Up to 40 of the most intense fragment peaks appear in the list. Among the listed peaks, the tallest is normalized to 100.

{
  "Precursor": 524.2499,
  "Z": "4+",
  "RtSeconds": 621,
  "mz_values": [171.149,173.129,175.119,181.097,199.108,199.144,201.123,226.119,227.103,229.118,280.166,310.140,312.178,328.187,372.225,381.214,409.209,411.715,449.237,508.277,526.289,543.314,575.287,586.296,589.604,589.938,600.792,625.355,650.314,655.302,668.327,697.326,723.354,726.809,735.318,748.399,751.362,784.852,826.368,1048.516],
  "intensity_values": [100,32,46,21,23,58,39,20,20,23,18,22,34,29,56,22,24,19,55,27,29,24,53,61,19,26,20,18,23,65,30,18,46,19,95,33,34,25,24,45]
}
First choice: VVEPTVC[+57.0215]C[+57.0215]TPEVHHHHR, 0.99
Precursor mass error: +1.0 ppm
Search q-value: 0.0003
Annotation: a2 (171.149), internal TV-CO (173.129), y1 (175.119), internal PT-H2O (181.097), internal PT (199.108), b2 (199.144), internal TV (201.123), internal EP (227.103), internal VE (229.118), y2 (312.178), b3 (328.187), y6²⁺ (411.715), y3 (449.237), b5-H2O (508.277), b5 (526.289), y9²⁺ (575.287), y4 (586.296), y14³⁺ (589.604), y14³⁺ iso1 (589.938), b6 (625.355), y10²⁺ (655.302), y5 (723.354), y11-NH3²⁺ (726.809), y11²⁺ (735.318), y12²⁺ (784.852), y13-H2O²⁺ (826.368), y8 (1048.516)

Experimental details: The protease here was trypsin. Fragmentation by HCD; spectra measured on Orbitrap Fusion.